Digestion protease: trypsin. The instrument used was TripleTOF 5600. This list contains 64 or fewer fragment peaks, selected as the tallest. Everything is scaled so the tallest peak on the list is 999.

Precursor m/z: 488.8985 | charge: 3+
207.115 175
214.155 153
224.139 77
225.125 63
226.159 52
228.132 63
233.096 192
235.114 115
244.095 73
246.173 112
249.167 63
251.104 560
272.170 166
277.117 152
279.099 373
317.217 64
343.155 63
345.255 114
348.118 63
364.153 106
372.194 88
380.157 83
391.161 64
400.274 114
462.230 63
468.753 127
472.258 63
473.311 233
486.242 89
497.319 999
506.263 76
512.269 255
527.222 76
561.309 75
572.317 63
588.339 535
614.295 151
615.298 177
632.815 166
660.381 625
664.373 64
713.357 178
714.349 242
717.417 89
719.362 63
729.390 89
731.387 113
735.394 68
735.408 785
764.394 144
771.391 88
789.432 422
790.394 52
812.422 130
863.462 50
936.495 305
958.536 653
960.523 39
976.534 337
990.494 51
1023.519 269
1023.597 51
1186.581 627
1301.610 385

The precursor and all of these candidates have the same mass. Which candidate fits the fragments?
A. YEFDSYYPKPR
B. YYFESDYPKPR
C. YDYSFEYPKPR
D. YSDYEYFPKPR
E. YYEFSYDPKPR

Candidate C. b and y ions matched to peaks: 6 for A, 6 for B, 13 for C, 8 for D and 5 for E.

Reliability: 0.99
Identified fragments: 249.167 = y4++ | 251.104 = a2 | 272.170 = y2 | 277.117 = internal-FE | 279.099 = b2 | 364.153 = internal-SFE | 400.274 = y3 | 468.753 = y7++ | 497.319 = y4 | 512.269 = y8++ | 660.381 = y5 | 789.432 = y6 | 936.495 = y7 | 1023.519 = y8 | 1186.581 = y9 | 1301.610 = y10